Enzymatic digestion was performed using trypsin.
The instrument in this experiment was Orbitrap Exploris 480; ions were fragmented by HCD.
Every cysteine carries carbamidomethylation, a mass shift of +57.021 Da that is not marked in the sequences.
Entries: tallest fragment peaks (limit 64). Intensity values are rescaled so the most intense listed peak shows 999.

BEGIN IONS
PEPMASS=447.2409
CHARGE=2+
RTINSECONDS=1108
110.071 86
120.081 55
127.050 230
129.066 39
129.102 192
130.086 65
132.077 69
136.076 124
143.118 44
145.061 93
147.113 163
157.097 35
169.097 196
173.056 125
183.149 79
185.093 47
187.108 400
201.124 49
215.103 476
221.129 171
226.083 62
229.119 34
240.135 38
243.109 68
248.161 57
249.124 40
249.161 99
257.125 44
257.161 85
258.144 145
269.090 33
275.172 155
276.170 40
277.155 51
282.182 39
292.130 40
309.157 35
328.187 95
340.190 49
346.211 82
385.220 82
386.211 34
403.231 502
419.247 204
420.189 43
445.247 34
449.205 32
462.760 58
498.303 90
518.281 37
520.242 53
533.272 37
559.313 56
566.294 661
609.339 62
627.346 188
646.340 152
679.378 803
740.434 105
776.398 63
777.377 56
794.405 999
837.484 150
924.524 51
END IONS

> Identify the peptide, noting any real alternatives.
VDLYGAQK [very strong]

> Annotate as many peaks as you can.
m/z 794.405: y7
m/z 679.378: y6
m/z 566.294: y5
m/z 403.231: y4
m/z 215.103: b2
m/z 187.108: a2
m/z 129.102: y1-H2O
m/z 147.113: y1
m/z 275.172: y2
m/z 258.144: y2-NH3
m/z 136.076: Imm-Y
m/z 249.161: internal-LY-CO
m/z 328.187: b3
m/z 257.161: y2-H2O
m/z 346.211: y3
m/z 385.220: y4-H2O
m/z 130.086: y1-NH3
m/z 776.398: y7-H2O
m/z 777.377: y7-NH3
m/z 277.155: internal-LY
m/z 340.190: y6++
m/z 201.124: internal-DL-CO
m/z 257.125: internal-GAQ
m/z 420.189: internal-YGAQ
m/z 292.130: internal-YGA
m/z 129.066: internal-GA
m/z 229.119: internal-DL
m/z 449.205: internal-DLYG

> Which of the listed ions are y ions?
y1, y2, y3, y4, y5, y6 and y7.